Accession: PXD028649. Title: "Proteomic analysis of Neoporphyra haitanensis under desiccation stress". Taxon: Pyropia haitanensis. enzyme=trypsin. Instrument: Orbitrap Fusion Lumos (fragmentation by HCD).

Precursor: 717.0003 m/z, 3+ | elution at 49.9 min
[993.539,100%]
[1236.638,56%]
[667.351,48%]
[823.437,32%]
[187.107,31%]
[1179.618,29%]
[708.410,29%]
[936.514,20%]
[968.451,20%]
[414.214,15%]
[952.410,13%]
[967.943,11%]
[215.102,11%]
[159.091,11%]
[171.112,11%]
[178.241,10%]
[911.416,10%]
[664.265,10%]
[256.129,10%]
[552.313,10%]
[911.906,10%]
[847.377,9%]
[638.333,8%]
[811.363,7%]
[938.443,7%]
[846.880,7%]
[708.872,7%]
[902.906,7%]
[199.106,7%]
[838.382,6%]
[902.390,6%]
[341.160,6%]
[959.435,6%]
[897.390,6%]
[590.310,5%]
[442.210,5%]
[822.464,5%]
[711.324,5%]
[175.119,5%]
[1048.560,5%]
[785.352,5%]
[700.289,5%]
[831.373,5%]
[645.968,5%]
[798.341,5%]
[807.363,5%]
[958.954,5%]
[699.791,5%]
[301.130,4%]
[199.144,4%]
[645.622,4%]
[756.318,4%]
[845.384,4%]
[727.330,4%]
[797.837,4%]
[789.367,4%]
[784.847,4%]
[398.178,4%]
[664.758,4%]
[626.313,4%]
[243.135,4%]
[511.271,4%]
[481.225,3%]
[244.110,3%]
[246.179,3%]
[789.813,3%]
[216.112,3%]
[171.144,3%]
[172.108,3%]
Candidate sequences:
1) DVLEANSMNSIDAITYQVK + a calcium ion in place of two protons (+37.947 Da) (site open) - 35%
Measured neutral mass: 2147.979 Da
Interpreted peaks:
246.179	y2
822.464	y7
811.363	y14^2
846.880	y15^2
967.943	y17^2
215.102	b2
902.390	y16-H2O^2
959.435	y17-NH3^2
187.107	a2
711.324	precursor-NH3^3
847.377	y15^2 isotope
968.451	y17^2 isotope